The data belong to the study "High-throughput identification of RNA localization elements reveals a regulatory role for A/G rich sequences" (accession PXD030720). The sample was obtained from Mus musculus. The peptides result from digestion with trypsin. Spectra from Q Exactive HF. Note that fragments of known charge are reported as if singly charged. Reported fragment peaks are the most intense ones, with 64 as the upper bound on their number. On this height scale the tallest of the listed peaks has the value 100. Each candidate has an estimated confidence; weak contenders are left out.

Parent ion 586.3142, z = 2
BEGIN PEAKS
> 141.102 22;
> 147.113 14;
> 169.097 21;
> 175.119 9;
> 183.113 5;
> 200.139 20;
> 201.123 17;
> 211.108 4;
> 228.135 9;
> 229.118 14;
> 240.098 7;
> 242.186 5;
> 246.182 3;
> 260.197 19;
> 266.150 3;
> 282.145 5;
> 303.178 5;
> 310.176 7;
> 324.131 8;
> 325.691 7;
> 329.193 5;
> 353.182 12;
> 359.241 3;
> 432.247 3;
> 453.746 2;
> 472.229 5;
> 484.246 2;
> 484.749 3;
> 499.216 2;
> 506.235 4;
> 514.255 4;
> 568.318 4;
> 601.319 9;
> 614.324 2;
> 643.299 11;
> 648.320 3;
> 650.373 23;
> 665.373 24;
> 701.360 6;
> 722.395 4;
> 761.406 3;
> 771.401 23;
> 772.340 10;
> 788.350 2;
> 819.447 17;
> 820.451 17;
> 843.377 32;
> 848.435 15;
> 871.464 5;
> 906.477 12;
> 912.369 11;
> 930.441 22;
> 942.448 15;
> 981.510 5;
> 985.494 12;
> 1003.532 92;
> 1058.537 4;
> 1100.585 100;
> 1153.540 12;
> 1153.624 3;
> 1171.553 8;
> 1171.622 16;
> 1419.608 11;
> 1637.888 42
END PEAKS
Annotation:
175.119 → y1
329.193 → y3
568.318 → y6
665.373 → y7
722.395 → y8
819.447 → y9
906.477 → y10
453.746 → y10^2
1003.532 → y11
1100.585 → y12
169.097 → b2
266.150 → b3
353.182 → b4
701.360 → b8
141.102 → a2
1171.622 → p
282.145 → int PPS
820.451 → y9 iso1
Suggested sequence: APPSPGPPAAPGR (99%)
PTMs: none
Calculated monoisotopic mass: 1170.6146 Da
Precursor mass error: -0.6 ppm
Backbone bonds with an ion: 10 of 12
Protein match: Microtubule cross-linking factor 1 (Mtcl1, Q3UHU5)
Position in protein: 81-93
Protein's organism: Mus musculus
Precursor neutral mass: 1170.614 Da